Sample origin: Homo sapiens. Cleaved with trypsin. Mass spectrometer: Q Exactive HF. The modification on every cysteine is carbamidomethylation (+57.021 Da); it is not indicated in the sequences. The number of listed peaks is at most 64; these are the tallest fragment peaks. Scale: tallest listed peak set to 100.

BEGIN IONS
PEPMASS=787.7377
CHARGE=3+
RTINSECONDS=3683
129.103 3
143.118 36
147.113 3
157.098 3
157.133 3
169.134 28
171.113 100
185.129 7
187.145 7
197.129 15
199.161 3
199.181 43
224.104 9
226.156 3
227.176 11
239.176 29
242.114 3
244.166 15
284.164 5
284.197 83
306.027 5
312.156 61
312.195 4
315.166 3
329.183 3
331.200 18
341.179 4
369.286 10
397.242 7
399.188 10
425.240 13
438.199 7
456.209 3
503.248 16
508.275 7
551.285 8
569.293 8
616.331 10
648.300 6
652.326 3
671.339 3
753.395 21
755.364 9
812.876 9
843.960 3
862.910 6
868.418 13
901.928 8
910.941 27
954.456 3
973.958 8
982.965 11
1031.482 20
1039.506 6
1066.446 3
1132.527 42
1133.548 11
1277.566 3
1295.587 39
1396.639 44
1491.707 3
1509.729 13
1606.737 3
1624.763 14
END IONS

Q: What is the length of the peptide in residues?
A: It has 22 residues.

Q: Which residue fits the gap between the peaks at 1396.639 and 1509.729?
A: The residue matching the gap of 113.090 is leucine or isoleucine (L/I), residue mass 113.084.

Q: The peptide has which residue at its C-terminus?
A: Lysine, i.e. K.

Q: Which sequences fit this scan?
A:
  VALIGSPVDLTYTYDHLGDSPK, 0.99

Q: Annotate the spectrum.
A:
y1-H2O: 129.103
a2: 143.118
y1: 147.113
y3-H2O^2: 157.098
int AL-CO: 157.133
int PV-CO: 169.134
b2: 171.113
int AL: 185.129
int PV: 197.129
int LI-CO: 199.181
int GSP-H2O: 224.104
y2-H2O: 226.156
int LI: 227.176
int GSP: 242.114
y2: 244.166
b3: 284.197
int PVD: 312.156
y3: 331.200
int SPVD: 399.188
int PVDL: 425.240
y5: 503.248
y6: 616.331
y11^2: 648.300
y7: 753.395
y13^2: 755.364
y14^2: 812.876
y8: 868.418
y16-H2O^2: 901.928
y16^2: 910.941
y17^2: 954.456
y18-H2O^2: 973.958
y18^2: 982.965
y9: 1031.482
y19^2: 1039.506
y10: 1132.527
y11: 1295.587
y12: 1396.639
y13-H2O: 1491.707
y13: 1509.729
y14-H2O: 1606.737
y14: 1624.763

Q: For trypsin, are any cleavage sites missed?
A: No missed cleavages.

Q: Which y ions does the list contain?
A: y1, y2, y3, y5, y6, y7, y8, y9, y10, y11, y12, y13, y14, y16, y17, y18 and y19.